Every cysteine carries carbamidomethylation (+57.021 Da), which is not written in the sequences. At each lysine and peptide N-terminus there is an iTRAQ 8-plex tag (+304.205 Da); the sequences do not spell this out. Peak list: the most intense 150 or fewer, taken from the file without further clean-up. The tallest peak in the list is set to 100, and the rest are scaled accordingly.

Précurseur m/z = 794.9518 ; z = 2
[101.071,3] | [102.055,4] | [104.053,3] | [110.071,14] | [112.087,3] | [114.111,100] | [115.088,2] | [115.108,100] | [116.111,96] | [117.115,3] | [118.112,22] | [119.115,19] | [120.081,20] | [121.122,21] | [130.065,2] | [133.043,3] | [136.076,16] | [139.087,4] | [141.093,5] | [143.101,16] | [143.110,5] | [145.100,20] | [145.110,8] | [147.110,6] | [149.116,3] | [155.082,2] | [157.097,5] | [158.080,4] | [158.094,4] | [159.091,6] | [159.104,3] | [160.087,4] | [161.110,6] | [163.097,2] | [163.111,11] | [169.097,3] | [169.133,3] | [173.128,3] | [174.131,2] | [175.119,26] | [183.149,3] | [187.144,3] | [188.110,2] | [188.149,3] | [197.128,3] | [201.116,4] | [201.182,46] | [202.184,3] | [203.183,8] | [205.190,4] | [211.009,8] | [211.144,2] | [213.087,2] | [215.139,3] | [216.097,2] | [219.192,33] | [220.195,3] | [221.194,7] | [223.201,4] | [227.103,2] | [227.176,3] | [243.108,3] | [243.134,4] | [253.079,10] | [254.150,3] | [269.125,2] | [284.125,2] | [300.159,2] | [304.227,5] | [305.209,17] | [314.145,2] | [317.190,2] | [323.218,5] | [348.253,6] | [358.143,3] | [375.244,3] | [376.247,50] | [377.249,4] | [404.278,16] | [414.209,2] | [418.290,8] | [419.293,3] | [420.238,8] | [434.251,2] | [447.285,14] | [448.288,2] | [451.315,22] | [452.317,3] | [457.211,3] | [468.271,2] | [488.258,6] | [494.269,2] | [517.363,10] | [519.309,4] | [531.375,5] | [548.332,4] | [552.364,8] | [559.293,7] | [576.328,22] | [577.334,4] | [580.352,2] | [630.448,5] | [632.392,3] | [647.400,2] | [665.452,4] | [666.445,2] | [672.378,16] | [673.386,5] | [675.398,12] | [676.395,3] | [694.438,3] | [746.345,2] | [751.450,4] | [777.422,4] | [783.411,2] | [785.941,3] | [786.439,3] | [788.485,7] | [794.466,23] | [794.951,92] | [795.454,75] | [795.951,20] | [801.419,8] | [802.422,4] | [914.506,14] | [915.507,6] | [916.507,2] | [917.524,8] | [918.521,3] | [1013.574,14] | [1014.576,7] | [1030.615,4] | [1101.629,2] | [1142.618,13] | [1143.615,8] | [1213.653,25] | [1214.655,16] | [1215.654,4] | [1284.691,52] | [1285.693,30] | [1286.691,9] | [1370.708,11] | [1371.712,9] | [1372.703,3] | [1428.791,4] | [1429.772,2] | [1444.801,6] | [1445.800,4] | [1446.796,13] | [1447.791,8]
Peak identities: 102.055 (E immonium), 112.087 (R-NH3 immonium), 114.111 (reporter ion), 115.108 (reporter ion), 116.111 (reporter ion), 117.115 (reporter ion), 118.112 (reporter ion), 119.115 (reporter ion), 121.122 (reporter ion), 158.094 (y1-NH3+), 175.119 (y1+), 243.108 (internal AGN), 314.145 (internal AGNA), 317.190 (y3+), 348.253 (a1+), 376.247 (b1+), 377.249 (b1+ iso1), 414.209 (y4-NH3+), 447.285 (b2+), 448.288 (b2+ iso1), 488.258 (y5+), 548.332 (a3+), 559.293 (y6+), 576.328 (b3+), 577.334 (b3+ iso1), 647.400 (a4+), 672.378 (y7+), 673.386 (y7+ iso1), 675.398 (b4+), 676.395 (b4+ iso1), 783.411 (y8-H2O+), 785.941 (precursor-H2O++), 786.439 (precursor-NH3++), 788.485 (b5+), 794.951 (precursor++), 795.454 (precursor++ iso1), 795.951 (precursor++ iso2), 801.419 (y8+), 802.422 (y8+ iso1), 914.506 (y9+), 915.507 (y9+ iso1), 916.507 (y9+ iso2), 917.524 (b6+), 918.521 (b6+ iso1), 1013.574 (y10+), 1014.576 (y10+ iso1), 1030.615 (b7+), 1142.618 (y11+), 1143.615 (y11+ iso1), 1213.653 (y12+), 1214.655 (y12+ iso1), 1215.654 (y12+ iso2)
Best match: AAEVLELAGNAAR - 0.99
Modified residues: only the fixed ones | Chemical formula: C61[13C]7H117N20[15N]O22 | Precursor mass error: +0.2 ppm | Share of listed intensity explained: 56% | Bonds covered: 10 of 12 | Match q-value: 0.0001

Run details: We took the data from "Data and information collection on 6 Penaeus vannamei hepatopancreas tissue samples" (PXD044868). The sample comes from Penaeus vannamei. Protease for the digest: trypsin. The data come from Q Exactive HF.